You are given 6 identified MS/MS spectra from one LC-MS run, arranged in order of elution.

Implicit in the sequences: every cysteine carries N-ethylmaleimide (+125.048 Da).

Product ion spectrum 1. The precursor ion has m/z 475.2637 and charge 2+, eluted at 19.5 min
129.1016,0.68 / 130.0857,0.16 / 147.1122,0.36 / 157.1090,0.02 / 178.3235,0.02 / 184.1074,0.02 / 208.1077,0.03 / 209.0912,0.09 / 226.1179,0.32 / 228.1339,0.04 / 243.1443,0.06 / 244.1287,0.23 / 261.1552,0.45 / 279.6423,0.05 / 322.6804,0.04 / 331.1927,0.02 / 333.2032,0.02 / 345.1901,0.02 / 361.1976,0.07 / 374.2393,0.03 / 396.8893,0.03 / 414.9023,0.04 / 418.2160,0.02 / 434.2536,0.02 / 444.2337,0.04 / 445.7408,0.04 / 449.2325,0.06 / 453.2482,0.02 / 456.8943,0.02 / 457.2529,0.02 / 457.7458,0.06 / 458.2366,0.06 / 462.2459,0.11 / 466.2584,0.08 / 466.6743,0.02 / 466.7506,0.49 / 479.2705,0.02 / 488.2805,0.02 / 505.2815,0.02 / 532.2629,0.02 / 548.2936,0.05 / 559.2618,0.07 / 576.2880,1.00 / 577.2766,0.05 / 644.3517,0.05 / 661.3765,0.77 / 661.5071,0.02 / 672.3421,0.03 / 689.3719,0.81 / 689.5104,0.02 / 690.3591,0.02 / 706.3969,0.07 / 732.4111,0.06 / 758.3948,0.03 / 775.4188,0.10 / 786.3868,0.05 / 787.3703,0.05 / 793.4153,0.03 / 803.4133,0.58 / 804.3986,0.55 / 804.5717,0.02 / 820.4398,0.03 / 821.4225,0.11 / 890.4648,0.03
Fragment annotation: 129.1016 (y1-H2O); 130.0857 (y1-NH3); 147.1122 (y1); 228.1339 (internal NI); 243.1443 (y2-H2O); 244.1287 (y2-NH3); 261.1552 (y2); 279.6423 (b5-H2O++); 333.2032 (a3); 345.1901 (b6++); 361.1976 (b3); 374.2393 (y3); 434.2536 (a4); 444.2337 (b4-H2O); 462.2459 (b4); 466.2584 (p-H2O++); 466.7506 (p-NH3++); 488.2805 (y4); 548.2936 (a5); 559.2618 (b5-NH3); 576.2880 (b5); 661.3765 (a6); 672.3421 (b6-NH3); 689.3719 (b6); 775.4188 (a7); 786.3868 (b7-NH3); 793.4153 (y7); 803.4133 (b7)
Sequence: RGFTNINK
Probability correct: 99%
Share of listed intensity explained: 75%; Bonds covered: 6 of 7; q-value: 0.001

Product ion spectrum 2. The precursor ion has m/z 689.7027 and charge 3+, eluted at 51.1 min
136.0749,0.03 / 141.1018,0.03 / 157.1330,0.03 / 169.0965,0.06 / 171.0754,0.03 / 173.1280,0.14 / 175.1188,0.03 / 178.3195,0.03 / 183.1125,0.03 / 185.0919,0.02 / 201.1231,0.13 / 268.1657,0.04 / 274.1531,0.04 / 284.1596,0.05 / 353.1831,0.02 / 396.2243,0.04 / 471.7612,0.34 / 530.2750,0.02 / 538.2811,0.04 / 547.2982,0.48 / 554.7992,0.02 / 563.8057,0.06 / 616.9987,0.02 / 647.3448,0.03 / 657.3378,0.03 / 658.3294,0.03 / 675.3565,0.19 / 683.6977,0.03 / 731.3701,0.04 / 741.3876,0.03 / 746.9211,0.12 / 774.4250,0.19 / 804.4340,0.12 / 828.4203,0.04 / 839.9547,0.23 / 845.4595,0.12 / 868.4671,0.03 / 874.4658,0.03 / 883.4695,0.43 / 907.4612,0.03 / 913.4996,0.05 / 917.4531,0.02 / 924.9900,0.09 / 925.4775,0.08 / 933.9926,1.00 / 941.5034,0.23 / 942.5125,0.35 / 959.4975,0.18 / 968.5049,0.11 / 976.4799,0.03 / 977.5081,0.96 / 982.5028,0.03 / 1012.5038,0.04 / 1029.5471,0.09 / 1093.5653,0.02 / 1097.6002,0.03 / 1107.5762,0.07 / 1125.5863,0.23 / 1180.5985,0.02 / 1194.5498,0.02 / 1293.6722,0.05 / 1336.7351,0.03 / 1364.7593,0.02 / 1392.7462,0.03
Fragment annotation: 141.1018 (internal PA-CO); 169.0965 (internal PA); 173.1280 (a2); 175.1188 (y1); 183.1125 (b2-H2O); 185.0919 (internal PS); 201.1231 (b2); 268.1657 (internal PAV); 274.1531 (y4++); 284.1596 (b3-H2O); 353.1831 (internal PSPA); 396.2243 (internal PAVQ); 471.7612 (y8++); 530.2750 (y4-NH3); 547.2982 (y4); 554.7992 (y10-H2O++); 563.8057 (y10++); 647.3448 (b13++); 658.3294 (y5-NH3); 675.3565 (y5); 683.6977 (p-H2O+++); 731.3701 (b7); 746.9211 (y13++); 774.4250 (y6); 804.4340 (y14++); 828.4203 (b8); 839.9547 (y15++); 845.4595 (y7); 874.4658 (y16-H2O++); 883.4695 (y16++); 924.9900 (y17-H2O++); 933.9926 (y17++); 941.5034 (b9); 942.5125 (y8); 968.5049 (y18-H2O++); 977.5081 (y18++); 1029.5471 (y9); 1097.6002 (a11); 1107.5762 (b11-H2O); 1125.5863 (b11); 1293.6722 (b13); 1336.7351 (y12); 1364.7593 (a14); 1392.7462 (b14)
Sequence: ISTSADRPLPSPAVQPQFR
Probability correct: 99%
Share of listed intensity explained: 89%; Bonds covered: 16 of 18; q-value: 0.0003

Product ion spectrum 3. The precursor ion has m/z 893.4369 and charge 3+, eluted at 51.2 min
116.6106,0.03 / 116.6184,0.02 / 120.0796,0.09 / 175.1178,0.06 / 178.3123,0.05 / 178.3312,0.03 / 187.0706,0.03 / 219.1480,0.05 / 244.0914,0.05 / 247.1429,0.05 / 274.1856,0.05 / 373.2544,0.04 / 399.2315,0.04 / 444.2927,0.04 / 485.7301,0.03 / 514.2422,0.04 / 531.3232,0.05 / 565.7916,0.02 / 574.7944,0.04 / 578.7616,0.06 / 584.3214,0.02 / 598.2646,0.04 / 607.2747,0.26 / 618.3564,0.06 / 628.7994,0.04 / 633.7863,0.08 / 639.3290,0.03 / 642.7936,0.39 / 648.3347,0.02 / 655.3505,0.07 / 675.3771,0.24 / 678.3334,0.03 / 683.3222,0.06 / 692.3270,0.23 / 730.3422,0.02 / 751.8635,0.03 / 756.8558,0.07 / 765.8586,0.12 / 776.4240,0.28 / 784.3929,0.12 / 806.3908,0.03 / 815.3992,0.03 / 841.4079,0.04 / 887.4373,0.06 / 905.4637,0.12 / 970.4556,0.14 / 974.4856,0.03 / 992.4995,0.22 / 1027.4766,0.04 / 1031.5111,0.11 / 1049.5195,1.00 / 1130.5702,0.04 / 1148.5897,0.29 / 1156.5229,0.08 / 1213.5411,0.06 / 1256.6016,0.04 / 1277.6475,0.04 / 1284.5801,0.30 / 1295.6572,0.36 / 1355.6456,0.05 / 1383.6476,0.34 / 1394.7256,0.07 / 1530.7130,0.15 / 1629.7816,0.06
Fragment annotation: 120.0796 (Imm-F); 175.1178 (y1); 187.0706 (internal EG); 219.1480 (internal VF-CO); 244.0914 (internal GEG); 247.1429 (internal VF); 274.1856 (y2); 373.2544 (y3); 399.2315 (b3); 444.2927 (y4); 485.7301 (b10++); 514.2422 (b11++); 531.3232 (y5); 565.7916 (y12-H2O++); 574.7944 (y12++); 578.7616 (b12++); 598.2646 (b13-H2O++); 607.2747 (b13++); 618.3564 (y6); 633.7863 (b14-H2O++); 639.3290 (y13-H2O++); 642.7936 (b14++); 648.3347 (y13++); 655.3505 (b7); 675.3771 (y7); 683.3222 (b15-H2O++); 692.3270 (b15++); 756.8558 (b16-H2O++); 765.8586 (b16++); 776.4240 (y8); 784.3929 (b8); 806.3908 (b17-H2O++); 815.3992 (b17++); 841.4079 (b9); 905.4637 (y9); 970.4556 (b10); 974.4856 (y10-H2O); 992.4995 (y10); 1027.4766 (b11); 1031.5111 (y11-H2O); 1049.5195 (y11); 1130.5702 (y12-H2O); 1148.5897 (y12); 1156.5229 (b12); 1213.5411 (b13); 1277.6475 (y13-H2O); 1284.5801 (b14); 1295.6572 (y13); 1355.6456 (a15); 1383.6476 (b15); 1394.7256 (y14); 1530.7130 (b16); 1629.7816 (b17)
Sequence: RLEGAGAEGEGEGAVFVGSETGSSAVVR
Probability correct: 99%
Share of listed intensity explained: 94%; Bonds covered: 22 of 27; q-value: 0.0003; Taxon: Rhodotorula toruloides

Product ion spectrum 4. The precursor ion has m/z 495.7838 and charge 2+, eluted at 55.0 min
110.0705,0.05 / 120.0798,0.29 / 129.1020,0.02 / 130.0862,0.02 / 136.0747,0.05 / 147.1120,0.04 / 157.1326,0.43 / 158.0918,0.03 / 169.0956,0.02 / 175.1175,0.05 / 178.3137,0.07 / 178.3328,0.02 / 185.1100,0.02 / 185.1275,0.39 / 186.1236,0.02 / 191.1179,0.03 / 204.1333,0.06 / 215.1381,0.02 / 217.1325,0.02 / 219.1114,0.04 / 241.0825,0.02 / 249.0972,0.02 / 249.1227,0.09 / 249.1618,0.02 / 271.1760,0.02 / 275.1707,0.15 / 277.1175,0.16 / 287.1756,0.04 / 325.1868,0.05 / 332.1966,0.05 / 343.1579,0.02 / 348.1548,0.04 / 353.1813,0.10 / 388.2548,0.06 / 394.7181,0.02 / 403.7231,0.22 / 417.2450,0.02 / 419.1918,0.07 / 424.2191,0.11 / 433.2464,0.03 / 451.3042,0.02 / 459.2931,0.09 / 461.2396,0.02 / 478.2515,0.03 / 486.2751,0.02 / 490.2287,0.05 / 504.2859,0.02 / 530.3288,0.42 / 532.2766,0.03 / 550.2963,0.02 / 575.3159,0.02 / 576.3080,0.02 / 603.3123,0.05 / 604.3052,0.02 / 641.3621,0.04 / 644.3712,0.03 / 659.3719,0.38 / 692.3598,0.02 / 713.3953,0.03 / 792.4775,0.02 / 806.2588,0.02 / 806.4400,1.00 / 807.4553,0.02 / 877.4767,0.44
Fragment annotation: 120.0798 (Imm-F); 129.1020 (y1-H2O); 130.0862 (y1-NH3); 147.1120 (y1); 157.1326 (a2); 185.1275 (b2); 186.1236 (y2-H2O); 191.1179 (internal AF-CO); 204.1333 (y2); 219.1114 (internal AF); 249.1227 (internal FE-CO); 275.1707 (y3); 277.1175 (internal FE); 332.1966 (b3); 348.1548 (internal AFE); 388.2548 (y4); 394.7181 (y8-H2O++); 403.7231 (y8++); 419.1918 (internal AFEA); 433.2464 (a4); 459.2931 (y5); 461.2396 (b4); 530.3288 (y6); 532.2766 (b5); 575.3159 (a6); 603.3123 (b6); 641.3621 (y7-H2O); 659.3719 (y7); 806.4400 (y8); 877.4767 (y9)
Sequence: LAFEAAIAGK
Probability correct: 99%
Share of listed intensity explained: 81%; Bonds covered: 9 of 9; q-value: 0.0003

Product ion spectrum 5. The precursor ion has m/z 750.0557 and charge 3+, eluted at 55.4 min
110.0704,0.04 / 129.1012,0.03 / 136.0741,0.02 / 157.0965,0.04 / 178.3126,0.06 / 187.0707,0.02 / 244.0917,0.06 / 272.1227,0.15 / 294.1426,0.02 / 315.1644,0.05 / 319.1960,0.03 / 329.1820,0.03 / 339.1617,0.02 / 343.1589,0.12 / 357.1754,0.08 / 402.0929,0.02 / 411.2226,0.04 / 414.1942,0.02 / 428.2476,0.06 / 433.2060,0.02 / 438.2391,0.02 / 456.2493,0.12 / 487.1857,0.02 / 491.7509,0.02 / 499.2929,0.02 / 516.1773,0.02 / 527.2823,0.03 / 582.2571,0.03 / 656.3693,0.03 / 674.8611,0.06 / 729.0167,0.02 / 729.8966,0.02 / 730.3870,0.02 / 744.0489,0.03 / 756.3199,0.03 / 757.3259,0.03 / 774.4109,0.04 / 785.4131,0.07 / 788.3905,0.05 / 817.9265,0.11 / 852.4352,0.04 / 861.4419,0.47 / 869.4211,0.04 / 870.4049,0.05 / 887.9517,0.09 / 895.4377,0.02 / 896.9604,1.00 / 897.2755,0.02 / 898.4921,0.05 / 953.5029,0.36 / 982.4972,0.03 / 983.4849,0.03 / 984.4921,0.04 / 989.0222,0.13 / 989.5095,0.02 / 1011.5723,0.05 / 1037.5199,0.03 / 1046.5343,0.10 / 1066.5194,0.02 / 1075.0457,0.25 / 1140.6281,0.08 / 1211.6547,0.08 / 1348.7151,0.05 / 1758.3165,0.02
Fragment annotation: 110.0704 (Imm-H); 129.1012 (a2); 157.0965 (b2); 187.0707 (internal DA); 244.0917 (internal GDA); 272.1227 (b3); 315.1644 (a4); 319.1960 (y3); 343.1589 (b4); 357.1754 (internal GDAL); 428.2476 (a5); 438.2391 (b5-H2O); 456.2493 (b5); 527.2823 (b6); 656.3693 (y6); 674.8611 (y12++); 729.8966 (y13-H2O++); 730.3870 (y13-NH3++); 744.0489 (p-H2O+++); 774.4109 (y14++); 785.4131 (y7); 788.3905 (b16-NH3++); 817.9265 (y15++); 852.4352 (y16-H2O++); 861.4419 (y16++); 887.9517 (b18-H2O++); 896.9604 (b18++); 898.4921 (y8); 953.5029 (y18++); 989.0222 (y19++); 1011.5723 (y9); 1046.5343 (y20++); 1066.5194 (y21-NH3++); 1075.0457 (y21++); 1140.6281 (y10); 1211.6547 (y11); 1348.7151 (y12)
Sequence: VGDALASSAQHAELLESIHTAK
Probability correct: 99%
Share of listed intensity explained: 84%; Bonds covered: 17 of 21; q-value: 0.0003

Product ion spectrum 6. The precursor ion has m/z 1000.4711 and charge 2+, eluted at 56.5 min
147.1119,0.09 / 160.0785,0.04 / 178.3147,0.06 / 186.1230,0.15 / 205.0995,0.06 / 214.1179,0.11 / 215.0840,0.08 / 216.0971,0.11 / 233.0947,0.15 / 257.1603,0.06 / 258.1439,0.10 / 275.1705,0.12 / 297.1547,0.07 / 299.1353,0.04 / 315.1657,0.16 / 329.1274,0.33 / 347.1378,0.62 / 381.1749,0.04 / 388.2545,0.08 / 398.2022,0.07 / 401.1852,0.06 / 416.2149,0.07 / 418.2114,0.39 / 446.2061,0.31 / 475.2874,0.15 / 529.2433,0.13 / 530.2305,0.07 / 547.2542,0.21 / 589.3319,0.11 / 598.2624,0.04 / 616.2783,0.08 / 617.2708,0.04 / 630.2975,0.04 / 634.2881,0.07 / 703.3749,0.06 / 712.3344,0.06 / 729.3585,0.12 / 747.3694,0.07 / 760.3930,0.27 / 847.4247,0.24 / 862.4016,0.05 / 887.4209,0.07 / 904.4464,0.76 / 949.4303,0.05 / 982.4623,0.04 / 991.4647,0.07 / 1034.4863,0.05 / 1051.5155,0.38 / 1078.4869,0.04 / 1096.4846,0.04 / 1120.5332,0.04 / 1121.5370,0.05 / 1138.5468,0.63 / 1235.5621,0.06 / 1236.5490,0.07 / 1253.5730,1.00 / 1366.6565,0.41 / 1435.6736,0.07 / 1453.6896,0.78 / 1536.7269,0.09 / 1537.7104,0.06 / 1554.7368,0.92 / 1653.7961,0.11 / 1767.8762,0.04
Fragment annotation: 147.1119 (y1); 186.1230 (internal NV-CO); 205.0995 (a2); 214.1179 (internal NV); 215.0840 (b2-H2O); 216.0971 (internal TN); 233.0947 (b2); 257.1603 (y2-H2O); 258.1439 (y2-NH3); 275.1705 (y2); 297.1547 (internal TNV-H2O); 315.1657 (internal TNV); 329.1274 (b3-H2O); 347.1378 (b3); 388.2545 (y3); 416.2149 (internal TNVT); 418.2114 (a4); 446.2061 (b4); 475.2874 (y4); 529.2433 (b5-H2O); 530.2305 (b5-NH3); 547.2542 (b5); 589.3319 (y5); 616.2783 (b6-H2O); 634.2881 (b6); 703.3749 (y6); 729.3585 (b7-H2O); 747.3694 (b7); 760.3930 (y7); 847.4247 (y8); 862.4016 (b8); 887.4209 (y9-NH3); 904.4464 (y9); 949.4303 (b9); 991.4647 (p-H2O++); 1034.4863 (y10-NH3); 1051.5155 (y10); 1078.4869 (b10-H2O); 1120.5332 (y11-H2O); 1121.5370 (y11-H2O isotope); 1138.5468 (y11); 1235.5621 (y12-H2O); 1236.5490 (y12-NH3); 1253.5730 (y12); 1366.6565 (y13); 1435.6736 (y14-H2O); 1453.6896 (y14); 1536.7269 (y15-H2O); 1537.7104 (y15-NH3); 1554.7368 (y15); 1653.7961 (y16)
Sequence: MTNVTSLDSFGSGNNSLQK
Probability correct: 99%
Share of listed intensity explained: 94%; Bonds covered: 17 of 18; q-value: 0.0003

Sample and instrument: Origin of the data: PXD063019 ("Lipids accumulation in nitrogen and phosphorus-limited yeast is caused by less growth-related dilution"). Organisms in this study: Yarrowia lipolytica and Rhodotorula toruloides. The proteins were cleaved with trypsin. Method used for fragmentation: HCD.